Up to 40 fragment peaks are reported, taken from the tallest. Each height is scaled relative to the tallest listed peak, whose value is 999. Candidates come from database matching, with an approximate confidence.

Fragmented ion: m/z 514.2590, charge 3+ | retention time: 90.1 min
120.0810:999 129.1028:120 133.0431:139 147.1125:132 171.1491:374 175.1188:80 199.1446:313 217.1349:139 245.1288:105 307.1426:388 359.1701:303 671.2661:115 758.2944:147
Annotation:
ion	m/z
imm F	120.08
y1-H2O	129.10
imm C(cam)	133.04
y1	147.11
a2	171.15
b2	199.14
internal PF-CO	217.13
internal PF	245.13
y2	307.14
internal PFN	359.17
y5	671.27
y6	758.29
Match: VVLPFNISC(+57.02)GFC(+57.02)K
ID confidence: probable, 90%
Next best: nothing close
Calculated monoisotopic mass: 1539.7578 Da | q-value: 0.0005

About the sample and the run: Taxonomy: Microbacterium sp. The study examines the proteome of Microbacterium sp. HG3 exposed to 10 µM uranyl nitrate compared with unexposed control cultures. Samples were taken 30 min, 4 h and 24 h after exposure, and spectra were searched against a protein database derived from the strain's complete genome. Recorded for this sample: strain: HG3. The protein sample was treated with trypsin for digestion. Tandem mass spectra were obtained on Q Exactive HF.